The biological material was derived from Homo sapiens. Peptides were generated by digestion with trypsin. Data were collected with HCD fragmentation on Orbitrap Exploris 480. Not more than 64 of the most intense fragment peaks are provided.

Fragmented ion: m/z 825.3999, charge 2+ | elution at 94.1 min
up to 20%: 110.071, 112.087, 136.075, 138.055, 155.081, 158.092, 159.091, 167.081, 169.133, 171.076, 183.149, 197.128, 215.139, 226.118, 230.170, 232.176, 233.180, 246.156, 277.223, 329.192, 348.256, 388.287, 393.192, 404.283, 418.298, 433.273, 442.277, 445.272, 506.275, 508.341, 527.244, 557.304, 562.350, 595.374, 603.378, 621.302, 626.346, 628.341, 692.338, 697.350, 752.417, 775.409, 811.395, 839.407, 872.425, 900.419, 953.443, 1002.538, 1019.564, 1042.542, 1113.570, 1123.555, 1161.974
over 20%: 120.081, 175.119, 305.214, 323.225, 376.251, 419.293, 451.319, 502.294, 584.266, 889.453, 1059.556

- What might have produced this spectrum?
  [TMTpro]-AC[Trioxidation]GLNFADLM[Oxidation]AR
How sure: 90%
Also possible: none close

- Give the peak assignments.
  112.087 = R-NH3 immonium; 120.081 = F immonium; 158.092 = y1-NH3; 175.119 = y1; 246.156 = y2; 305.214 = tag ion; 329.192 = y3-CH4SO; 348.256 = a1; 376.251 = b1; 393.192 = y3; 442.277 = y4-CH4SO; 506.275 = y4; 527.244 = b2; 557.304 = y5-CH4SO; 584.266 = b3; 621.302 = y5; 628.341 = y6-CH4SO; 692.338 = y6; 697.350 = b4; 775.409 = y7-CH4SO; 811.395 = b5; 839.407 = y7; 889.453 = y8-CH4SO; 953.443 = y8; 1002.538 = y9-CH4SO; 1059.556 = y10-CH4SO; 1123.555 = y10

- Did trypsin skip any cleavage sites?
  None.

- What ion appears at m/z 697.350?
  The ion b4 accounts for m/z 697.350: the first 4 residues (ACGL), charge 1+.

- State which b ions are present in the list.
  b1, b2, b3, b4 and b5.